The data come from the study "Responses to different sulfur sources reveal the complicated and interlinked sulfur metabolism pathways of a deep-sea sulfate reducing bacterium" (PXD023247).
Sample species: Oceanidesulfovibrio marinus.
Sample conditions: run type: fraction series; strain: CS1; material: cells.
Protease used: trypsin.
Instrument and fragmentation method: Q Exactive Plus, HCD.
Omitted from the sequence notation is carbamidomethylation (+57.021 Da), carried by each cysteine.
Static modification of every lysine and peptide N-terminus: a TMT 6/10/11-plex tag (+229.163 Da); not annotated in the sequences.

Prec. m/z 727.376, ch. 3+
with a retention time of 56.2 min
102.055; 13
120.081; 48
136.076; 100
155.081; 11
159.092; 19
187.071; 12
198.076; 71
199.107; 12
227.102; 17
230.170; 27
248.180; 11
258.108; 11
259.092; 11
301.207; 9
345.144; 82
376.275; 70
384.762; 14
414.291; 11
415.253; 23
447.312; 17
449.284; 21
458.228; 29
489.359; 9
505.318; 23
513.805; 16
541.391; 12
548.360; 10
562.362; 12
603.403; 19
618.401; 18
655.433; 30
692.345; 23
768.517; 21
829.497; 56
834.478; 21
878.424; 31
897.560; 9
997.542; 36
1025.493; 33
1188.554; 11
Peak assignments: 376.275 y1, 489.359 y2, 603.403 y3, 829.497 y5, 415.253 y5(2+), 692.345 b4, 878.424 b5, 1025.493 b6, 1188.554 b7, 199.107 internal-PE-CO, 227.102 internal-PE, 102.055 E immonium, 120.081 F immonium, 136.076 Y immonium, 159.092 W immonium, 230.170 tag ion
Sequence: DEAFWFYYPENLK
Probability correct: 99%
PTMs: only the fixed ones; Molecular formula: C101[13C]8H148N18[15N]2O27; Calculated monoisotopic mass: 2179.1032 Da; Intensity explained: 50%; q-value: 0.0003; Organism: Oceanidesulfovibrio marinus; Observed mass: 2179.106 Da